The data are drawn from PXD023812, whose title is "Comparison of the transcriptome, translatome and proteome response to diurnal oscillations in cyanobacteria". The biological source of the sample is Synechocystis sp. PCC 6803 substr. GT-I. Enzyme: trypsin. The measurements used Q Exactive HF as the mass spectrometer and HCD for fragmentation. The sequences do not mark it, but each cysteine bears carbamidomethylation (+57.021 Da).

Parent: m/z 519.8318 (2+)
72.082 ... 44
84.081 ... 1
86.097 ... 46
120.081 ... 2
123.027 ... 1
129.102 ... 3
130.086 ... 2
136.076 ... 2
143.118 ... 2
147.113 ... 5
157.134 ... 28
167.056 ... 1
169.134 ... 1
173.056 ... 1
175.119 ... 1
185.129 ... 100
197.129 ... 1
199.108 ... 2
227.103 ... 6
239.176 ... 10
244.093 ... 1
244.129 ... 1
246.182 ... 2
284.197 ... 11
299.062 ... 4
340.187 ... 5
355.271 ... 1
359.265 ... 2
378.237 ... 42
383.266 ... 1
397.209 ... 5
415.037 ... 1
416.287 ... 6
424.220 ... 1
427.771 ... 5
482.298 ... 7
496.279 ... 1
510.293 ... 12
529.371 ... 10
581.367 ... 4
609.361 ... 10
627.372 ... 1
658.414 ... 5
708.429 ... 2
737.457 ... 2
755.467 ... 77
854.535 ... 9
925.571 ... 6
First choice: IAVPELGLVK
Est. probability: 0.99
Modified residues: none | Molecular formula: C49H87N11O13 | Calculated mass: 1037.6485 Da | Mass error: +0.5 ppm | Share of listed intensity explained: 92% | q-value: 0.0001 | Source protein: HlyB family (hlyB, P74176) | Organism: Synechocystis sp. | Residues whose order the peaks leave open: none
Ion assignments: b2 at 185.129; y7 at 755.467; imm L/I at 86.097; imm V at 72.082; y7^2 at 378.237; a2 at 157.134; b5 at 510.293; b3 at 284.197; y5 at 529.371; PELGLV internal at 609.361; y8 at 854.535; a5 at 482.298; PE internal at 227.103; y4 at 416.287; y9 at 925.571; y8^2 at 427.771; AVPE internal at 397.209; PEL internal at 340.187; y1 at 147.113; y6 at 658.414; y1-H2O at 129.102; y1-NH3 at 130.086; y2 at 246.182; y7-H2O at 737.457; PE-CO internal at 199.108; y3 at 359.265; LGLV internal at 383.266; imm K-NH3 at 84.081; VP-CO internal at 169.134; VP internal at 197.129